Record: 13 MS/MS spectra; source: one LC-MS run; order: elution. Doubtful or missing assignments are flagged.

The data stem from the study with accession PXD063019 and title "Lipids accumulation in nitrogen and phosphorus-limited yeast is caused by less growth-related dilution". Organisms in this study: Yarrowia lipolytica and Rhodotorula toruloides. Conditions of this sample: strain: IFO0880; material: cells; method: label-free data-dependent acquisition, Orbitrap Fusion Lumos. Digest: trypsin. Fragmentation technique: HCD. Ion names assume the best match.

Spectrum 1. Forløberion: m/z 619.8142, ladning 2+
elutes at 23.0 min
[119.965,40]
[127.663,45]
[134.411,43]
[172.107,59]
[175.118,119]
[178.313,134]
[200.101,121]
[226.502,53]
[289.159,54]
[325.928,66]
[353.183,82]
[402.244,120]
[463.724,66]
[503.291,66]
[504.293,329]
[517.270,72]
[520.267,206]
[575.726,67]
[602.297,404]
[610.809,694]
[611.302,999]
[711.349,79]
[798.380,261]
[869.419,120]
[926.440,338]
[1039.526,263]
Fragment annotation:
mz,ion
172.107,a2+
175.118,y1+
200.101,b2+
289.159,y3+
353.183,b4-NH3+
402.244,y4+
463.724,y10++
517.270,y5+
520.267,y11++
610.809,precursor-H2O++
611.302,precursor-NH3++
711.349,y7+
798.380,y8+
869.419,y9+
926.440,y10+
1039.526,y11+
Peptide call: QALGASGHDLGGR
Reliability: secure
Also possible: none
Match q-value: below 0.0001; Organism: Rhodotorula toruloides

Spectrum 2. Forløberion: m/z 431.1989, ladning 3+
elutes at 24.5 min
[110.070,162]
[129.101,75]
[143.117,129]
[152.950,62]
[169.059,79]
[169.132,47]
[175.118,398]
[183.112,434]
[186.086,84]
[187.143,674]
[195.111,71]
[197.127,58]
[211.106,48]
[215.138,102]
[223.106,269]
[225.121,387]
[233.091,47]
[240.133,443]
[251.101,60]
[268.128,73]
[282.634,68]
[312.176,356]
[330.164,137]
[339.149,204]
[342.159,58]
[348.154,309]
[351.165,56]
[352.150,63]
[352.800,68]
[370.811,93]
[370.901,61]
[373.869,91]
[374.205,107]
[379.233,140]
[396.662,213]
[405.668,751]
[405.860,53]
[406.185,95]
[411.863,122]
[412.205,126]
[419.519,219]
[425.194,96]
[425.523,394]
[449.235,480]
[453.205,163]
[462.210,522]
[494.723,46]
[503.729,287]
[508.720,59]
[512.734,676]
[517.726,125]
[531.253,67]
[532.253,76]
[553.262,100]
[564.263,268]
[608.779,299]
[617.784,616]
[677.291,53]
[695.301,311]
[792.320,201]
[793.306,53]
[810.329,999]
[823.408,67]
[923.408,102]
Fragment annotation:
mz,ion
110.070,imm H
169.059,b2+
175.118,y1+
183.112,Q[Ammonia-loss]V-CO internal
187.143,TI-CO internal
197.127,TI-H2O internal
211.106,Q[Ammonia-loss]V internal
215.138,TI internal
225.121,y3++
240.133,a3+
251.101,b3-NH3+
268.128,b3+
282.634,y4++
312.176,y2+
330.164,TID internal
339.149,y5-H2O++
342.159,y8+++
348.154,y5++
351.165,b4-H2O+
352.150,b4-NH3+
396.662,y6-H2O++
405.668,y6++
425.194,precursor-H2O+++
425.523,precursor-NH3+++
449.235,y3+
453.205,y7-H2O++
462.210,y7++
503.729,y8-H2O++
512.734,y8++
553.262,y9-H2O++
564.263,y4+
608.779,y10-H2O++
617.784,y10++
677.291,y5-H2O+
695.301,y5+
792.320,y6-H2O+
793.306,y6-NH3+
810.329,y6+
923.408,y7+
Peptide call: GQ[Ammonia-loss]VTIDMDHHR
Reliability: uncertain
Also possible: none

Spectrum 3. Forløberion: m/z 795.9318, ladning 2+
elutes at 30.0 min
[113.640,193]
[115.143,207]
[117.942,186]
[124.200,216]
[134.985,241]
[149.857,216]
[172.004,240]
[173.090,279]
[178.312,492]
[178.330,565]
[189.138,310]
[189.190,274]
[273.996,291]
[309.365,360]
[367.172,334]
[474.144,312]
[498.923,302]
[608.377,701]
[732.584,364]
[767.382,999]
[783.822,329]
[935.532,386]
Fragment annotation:
mz,ion
173.090,b2+
608.377,y6+
935.532,y9+
Peptide call: TAVQQQVNNPPPAVK
Reliability: uncertain
Also possible: none

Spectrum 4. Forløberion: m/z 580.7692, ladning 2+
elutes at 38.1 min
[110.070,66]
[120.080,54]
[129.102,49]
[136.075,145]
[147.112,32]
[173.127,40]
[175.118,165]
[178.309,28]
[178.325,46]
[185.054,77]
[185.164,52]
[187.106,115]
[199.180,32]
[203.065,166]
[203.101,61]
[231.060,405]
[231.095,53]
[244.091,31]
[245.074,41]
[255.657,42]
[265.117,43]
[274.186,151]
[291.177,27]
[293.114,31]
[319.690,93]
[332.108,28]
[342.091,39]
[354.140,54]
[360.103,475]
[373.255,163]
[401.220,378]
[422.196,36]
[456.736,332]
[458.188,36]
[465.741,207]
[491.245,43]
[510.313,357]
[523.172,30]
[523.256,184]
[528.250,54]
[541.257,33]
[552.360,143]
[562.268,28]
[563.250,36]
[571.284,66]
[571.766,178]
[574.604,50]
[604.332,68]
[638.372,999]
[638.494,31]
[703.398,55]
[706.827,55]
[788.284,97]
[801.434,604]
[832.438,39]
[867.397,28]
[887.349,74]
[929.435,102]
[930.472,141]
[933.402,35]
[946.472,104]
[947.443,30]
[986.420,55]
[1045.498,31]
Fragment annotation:
mz,ion
110.070,imm H
136.075,imm Y
175.118,y1+
203.065,a2+
231.060,b2+
245.074,DE internal
265.117,EY-CO internal
274.186,y2+
291.177,y5++
293.114,EY internal
319.690,y6++
332.108,a3+
342.091,b3-H2O+
360.103,b3+
373.255,y3+
401.220,y7++
456.736,y8-H2O++
465.741,y8++
510.313,y4+
523.172,b4+
523.256,y9++
571.766,precursor-H2O++
638.372,y6+
788.284,b7+
801.434,y7+
887.349,b8+
930.472,y8+
986.420,b9+
1045.498,y9+
Peptide call: DDEYGAHVVR
Reliability: secure
Also possible: none
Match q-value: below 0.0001

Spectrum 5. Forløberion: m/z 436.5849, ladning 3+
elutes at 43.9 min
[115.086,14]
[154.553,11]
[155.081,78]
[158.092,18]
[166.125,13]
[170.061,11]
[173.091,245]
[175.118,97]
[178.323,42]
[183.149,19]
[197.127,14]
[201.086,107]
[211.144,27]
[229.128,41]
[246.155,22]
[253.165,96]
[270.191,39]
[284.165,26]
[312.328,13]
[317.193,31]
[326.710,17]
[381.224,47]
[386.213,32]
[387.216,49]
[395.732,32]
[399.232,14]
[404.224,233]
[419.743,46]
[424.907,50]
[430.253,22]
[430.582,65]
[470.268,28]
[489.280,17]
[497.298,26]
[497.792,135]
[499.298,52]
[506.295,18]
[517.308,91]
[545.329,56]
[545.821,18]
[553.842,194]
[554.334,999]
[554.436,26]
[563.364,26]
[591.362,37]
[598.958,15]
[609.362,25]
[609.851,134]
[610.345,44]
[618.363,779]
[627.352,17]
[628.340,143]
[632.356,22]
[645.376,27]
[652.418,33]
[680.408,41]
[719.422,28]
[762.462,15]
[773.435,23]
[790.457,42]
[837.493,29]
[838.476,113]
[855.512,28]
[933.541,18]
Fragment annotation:
mz,ion
158.092,y1-NH3+
173.091,a2+
175.118,y1+
183.149,PL-CO internal
201.086,b2+
211.144,PL internal
229.128,y2-NH3+
246.155,y2+
270.191,LR internal
284.165,b5++
317.193,y3+
381.224,ELR-H2O internal
386.213,y4-H2O+
387.216,b7-H2O++
399.232,ELR internal
404.224,y4+
419.743,y8++
430.582,precursor-H2O+++
470.268,b4+
489.280,y9-NH3++
497.792,y9++
499.298,y5-H2O+
517.308,y5+
545.329,y10-H2O++
545.821,y10-NH3++
554.334,y10++
609.851,y11-H2O++
610.345,y11-NH3++
628.340,y6+
680.408,b6+
773.435,b7-H2O+
838.476,y8+
Peptide call: AELRPLQ[Ammonia-loss]ISAAR
Reliability: favoured
Also possible: none

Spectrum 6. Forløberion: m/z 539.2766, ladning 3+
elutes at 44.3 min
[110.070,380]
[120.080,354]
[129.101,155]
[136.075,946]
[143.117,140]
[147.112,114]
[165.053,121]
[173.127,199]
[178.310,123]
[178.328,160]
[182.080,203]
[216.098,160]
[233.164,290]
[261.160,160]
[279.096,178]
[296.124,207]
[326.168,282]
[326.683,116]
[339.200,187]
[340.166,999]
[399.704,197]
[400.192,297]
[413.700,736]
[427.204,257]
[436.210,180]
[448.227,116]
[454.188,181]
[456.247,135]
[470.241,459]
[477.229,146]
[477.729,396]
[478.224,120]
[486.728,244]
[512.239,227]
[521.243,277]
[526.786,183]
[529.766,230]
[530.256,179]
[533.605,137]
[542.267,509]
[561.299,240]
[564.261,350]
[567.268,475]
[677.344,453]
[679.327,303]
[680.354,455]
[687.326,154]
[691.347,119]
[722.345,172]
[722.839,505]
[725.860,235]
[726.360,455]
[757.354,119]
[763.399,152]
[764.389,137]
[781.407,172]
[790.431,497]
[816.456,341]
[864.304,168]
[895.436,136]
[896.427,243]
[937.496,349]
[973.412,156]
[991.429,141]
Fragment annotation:
mz,ion
110.070,imm H
120.080,imm F
129.101,y1-H2O+
147.112,y1+
216.098,TN internal
233.164,FL-CO internal
261.160,FL internal
340.166,b6++
400.192,b3+
413.700,b7++
470.241,b8++
477.229,y4+
526.786,b9++
533.605,precursor-NH3+++
542.267,b5+
561.299,b10-H2O++
564.261,y5+
677.344,y6+
679.327,b6+
726.360,b13-H2O++
790.431,y7+
937.496,y8+
Peptide call: RQN[Deamidated]AAHFLLSTNDK
Reliability: favoured
Also possible: RQ[Deamidated]NAAHFLLSTNDK (outside chance)

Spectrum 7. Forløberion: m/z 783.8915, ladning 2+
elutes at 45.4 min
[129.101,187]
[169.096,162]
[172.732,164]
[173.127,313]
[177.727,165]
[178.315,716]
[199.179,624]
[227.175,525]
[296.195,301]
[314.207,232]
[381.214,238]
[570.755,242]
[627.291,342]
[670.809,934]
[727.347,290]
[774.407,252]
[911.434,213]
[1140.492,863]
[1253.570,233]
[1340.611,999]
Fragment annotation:
mz,ion
129.101,y1-H2O+
199.179,a2+
227.175,b2+
296.195,b3-H2O+
314.207,b3+
381.214,y3+
570.755,y9++
627.291,y10++
670.809,y11++
727.347,y12++
911.434,y7+
1140.492,y9+
1253.570,y10+
1340.611,y11+
Peptide call: ILSINDTHYEYAK
Reliability: secure
Also possible: none
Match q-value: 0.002

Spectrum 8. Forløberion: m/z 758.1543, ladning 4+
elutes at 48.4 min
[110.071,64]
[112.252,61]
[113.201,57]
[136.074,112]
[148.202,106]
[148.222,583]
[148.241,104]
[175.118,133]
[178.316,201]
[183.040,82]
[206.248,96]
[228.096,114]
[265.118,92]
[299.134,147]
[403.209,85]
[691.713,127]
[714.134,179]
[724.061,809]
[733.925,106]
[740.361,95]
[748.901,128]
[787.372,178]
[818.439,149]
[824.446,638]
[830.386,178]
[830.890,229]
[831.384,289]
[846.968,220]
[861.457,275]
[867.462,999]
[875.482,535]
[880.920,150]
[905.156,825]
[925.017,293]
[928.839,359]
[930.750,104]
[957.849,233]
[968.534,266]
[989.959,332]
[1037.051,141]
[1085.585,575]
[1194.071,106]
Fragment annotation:
mz,ion
110.071,imm H
175.118,y1+
228.096,b3-H2O+
299.134,b4-H2O+
691.713,y20+++
724.061,y21+++
733.925,y14++
824.446,y24+++
846.968,y16++
867.462,y25+++
875.482,y17++
905.156,y26+++
925.017,y18++
928.839,y27+++
957.849,y28+++
968.534,y19++
1037.051,y20++
1085.585,y21++
Peptide call: ASSALETSLPHSVGPESATTTAKPPRAPLR
Reliability: probable
Also possible: none
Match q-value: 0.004

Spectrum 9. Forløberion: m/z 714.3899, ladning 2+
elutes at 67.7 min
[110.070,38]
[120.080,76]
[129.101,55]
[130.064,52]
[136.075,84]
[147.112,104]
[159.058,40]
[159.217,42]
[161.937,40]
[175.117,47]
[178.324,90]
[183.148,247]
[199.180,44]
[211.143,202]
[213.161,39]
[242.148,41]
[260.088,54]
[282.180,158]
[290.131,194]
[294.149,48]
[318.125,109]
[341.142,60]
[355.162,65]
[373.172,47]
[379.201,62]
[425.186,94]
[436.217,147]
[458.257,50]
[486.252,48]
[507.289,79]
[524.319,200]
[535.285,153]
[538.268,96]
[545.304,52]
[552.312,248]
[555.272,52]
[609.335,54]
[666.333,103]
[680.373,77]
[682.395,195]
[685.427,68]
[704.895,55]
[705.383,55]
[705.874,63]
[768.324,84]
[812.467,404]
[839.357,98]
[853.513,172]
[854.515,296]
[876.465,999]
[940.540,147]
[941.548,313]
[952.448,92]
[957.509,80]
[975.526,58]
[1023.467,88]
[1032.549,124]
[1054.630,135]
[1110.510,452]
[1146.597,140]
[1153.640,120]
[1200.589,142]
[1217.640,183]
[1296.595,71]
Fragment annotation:
mz,ion
129.101,y1-H2O+
147.112,y1+
183.148,a2+
211.143,b2+
242.148,IGA internal
282.180,b3+
294.149,y2+
379.201,b4-NH3+
425.186,y3+
436.217,b5-NH3+
524.319,a6+
535.285,b6-NH3+
538.268,y4+
552.312,b6+
609.335,y12++
666.333,y6+
682.395,precursor-CH4SO++
705.383,precursor-H2O++
705.874,precursor-NH3++
812.467,y8-CH4SO+
876.465,y8+
975.526,y9+
1032.549,y10+
1146.597,y11+
1153.640,y12-CH4SO+
1200.589,y12-NH3+
1217.640,y12+
Peptide call: PLANGVPIGAIMM[Oxidation]K
Reliability: probable
Also possible: PLANGVPIGAIM[Oxidation]MK (outside chance)
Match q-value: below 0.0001

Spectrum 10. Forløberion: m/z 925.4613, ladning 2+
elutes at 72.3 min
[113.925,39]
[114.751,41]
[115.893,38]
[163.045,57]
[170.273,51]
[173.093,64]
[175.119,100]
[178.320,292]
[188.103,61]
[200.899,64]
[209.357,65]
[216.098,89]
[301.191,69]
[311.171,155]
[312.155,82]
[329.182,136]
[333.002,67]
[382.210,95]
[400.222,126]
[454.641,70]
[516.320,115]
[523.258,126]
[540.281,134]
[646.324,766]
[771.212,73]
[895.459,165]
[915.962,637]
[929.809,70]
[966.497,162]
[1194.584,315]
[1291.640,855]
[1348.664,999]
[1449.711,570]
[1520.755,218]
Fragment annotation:
mz,ion
173.093,AT internal
175.119,y1+
188.103,a2+
216.098,b2+
301.191,a3+
311.171,b3-H2O+
312.155,b3-NH3+
329.182,b3+
382.210,b4-H2O+
400.222,b4+
516.320,y4+
540.281,b6-H2O+
646.324,y11++
895.459,y7+
915.962,precursor-H2O++
966.497,y8+
1194.584,y10+
1291.640,y11+
1348.664,y12+
1449.711,y13+
1520.755,y14+
Peptide call: QSLATGPPMATYDDILR picked at isotope +1
Reliability: secure
Also possible: none
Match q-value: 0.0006; Organism: Rhodotorula toruloides

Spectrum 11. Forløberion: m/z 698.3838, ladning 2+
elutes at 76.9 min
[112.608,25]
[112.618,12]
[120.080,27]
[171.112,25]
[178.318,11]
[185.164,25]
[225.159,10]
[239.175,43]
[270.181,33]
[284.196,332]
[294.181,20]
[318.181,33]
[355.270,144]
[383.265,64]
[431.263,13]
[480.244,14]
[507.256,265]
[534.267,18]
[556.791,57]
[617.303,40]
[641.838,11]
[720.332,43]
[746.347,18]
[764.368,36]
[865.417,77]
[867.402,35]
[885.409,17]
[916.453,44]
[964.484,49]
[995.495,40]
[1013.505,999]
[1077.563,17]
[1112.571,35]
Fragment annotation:
mz,ion
120.080,imm F
171.112,b2+
270.181,GLV internal
284.196,b3+
294.181,y2+
355.270,a4+
383.265,b4+
480.244,y4+
507.256,y9++
534.267,PGLEH internal
556.791,y10++
617.303,y5+
641.838,y12++
746.347,y6+
916.453,y8+
995.495,y9-H2O+
1013.505,y9+
1112.571,y10+
Peptide call: LGLVPGLEHGEFK
Reliability: secure
Also possible: none
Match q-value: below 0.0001; Organism: Rhodotorula toruloides

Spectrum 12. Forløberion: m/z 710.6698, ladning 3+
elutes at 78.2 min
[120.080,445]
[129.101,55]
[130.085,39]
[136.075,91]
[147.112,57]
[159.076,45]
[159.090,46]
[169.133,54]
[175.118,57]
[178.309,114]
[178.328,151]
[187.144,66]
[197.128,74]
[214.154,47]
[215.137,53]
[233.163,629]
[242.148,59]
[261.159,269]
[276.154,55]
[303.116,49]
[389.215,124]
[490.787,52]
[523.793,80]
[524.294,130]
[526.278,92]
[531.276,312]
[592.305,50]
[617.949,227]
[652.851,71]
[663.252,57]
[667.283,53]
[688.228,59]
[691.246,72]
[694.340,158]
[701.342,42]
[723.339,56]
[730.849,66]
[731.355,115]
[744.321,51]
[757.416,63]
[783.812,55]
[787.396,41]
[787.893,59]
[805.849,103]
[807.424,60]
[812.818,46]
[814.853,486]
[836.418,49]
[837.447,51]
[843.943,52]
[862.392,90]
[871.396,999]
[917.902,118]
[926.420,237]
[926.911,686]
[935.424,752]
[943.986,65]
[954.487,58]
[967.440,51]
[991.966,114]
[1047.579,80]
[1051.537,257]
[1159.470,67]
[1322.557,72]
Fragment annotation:
mz,ion
120.080,imm F
129.101,y1-H2O+
130.085,y1-NH3+
136.075,imm Y
147.112,y1+
159.076,SA internal
214.154,LQ-CO internal
233.163,a2+
242.148,LQ internal
261.159,b2+
276.154,y2+
389.215,b3+
526.278,y9++
531.276,y5+
694.340,y6+
805.849,y13-H2O++
807.424,y7+
814.853,y13++
862.392,y14-H2O++
871.396,y14++
926.420,y15-H2O++
926.911,y15-NH3++
935.424,y15++
954.487,y8+
991.966,y16++
1051.537,y9+
1159.470,b9-NH3+
Peptide call: FLQLC[Nethylmaleimide]D[Dehydrated]DHPFIYPSAEK
Reliability: uncertain
Also possible: FLQLC[Nethylmaleimide]DD[Dehydrated]HPFIYPSAEK (uncertain)

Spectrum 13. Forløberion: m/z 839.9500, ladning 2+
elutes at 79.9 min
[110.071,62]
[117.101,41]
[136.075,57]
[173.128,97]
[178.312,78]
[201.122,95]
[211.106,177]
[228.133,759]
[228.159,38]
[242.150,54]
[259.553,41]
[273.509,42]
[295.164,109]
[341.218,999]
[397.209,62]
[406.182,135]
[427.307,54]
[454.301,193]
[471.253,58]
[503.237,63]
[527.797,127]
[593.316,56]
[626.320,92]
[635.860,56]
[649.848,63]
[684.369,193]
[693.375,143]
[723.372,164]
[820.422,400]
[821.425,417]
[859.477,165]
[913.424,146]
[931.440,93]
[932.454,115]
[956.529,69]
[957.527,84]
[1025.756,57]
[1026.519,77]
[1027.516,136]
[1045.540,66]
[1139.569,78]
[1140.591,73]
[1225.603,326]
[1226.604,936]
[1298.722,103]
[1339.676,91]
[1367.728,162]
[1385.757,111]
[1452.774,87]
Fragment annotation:
mz,ion
110.071,imm H
136.075,imm Y
173.128,SI-CO internal
201.122,SI internal
211.106,b2-NH3+
228.133,b2+
242.150,QL internal
295.164,y2+
341.218,b3+
406.182,PGHN internal
454.301,b4+
503.237,PGHNP internal
626.320,y5+
723.372,y6+
820.422,y7+
821.425,y7+ iso1
859.477,b8+
956.529,b9+
1225.603,y11+
Peptide call: VQLLPGHNPPPFSIY
Reliability: secure
Also possible: none
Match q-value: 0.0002